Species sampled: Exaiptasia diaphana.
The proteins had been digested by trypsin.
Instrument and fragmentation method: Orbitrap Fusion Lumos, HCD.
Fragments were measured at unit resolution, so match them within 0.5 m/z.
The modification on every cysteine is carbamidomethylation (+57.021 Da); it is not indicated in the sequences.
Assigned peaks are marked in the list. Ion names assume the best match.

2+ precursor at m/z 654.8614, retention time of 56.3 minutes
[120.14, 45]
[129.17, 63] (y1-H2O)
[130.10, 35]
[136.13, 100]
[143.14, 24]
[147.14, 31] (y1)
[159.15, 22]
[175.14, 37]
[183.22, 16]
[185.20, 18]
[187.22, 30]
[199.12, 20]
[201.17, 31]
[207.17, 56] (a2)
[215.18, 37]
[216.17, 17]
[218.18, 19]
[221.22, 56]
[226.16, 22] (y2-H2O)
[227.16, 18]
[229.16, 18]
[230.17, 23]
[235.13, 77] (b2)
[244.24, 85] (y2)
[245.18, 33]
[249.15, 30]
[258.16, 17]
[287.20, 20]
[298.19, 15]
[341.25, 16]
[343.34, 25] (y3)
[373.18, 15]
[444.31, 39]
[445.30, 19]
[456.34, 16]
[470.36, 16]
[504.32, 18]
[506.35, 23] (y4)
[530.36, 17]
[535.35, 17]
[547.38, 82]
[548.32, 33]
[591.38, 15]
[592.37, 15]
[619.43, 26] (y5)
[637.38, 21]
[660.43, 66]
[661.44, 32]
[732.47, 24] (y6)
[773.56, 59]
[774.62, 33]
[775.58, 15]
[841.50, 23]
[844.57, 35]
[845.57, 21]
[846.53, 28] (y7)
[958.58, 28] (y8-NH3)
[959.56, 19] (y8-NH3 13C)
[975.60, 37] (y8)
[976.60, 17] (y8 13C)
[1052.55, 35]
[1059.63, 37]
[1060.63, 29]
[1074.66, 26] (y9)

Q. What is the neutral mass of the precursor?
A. 1307.708 Da, from (m/z − 1.00728) × 2.

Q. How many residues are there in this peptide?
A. 11 amino acid residues.

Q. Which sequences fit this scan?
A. YAVENLLYVPK
Conf.: confident, 99%

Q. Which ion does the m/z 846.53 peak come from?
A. The m/z 846.53 peak is y7, meaning the last 7 residues (NLLYVPK), charge 1+.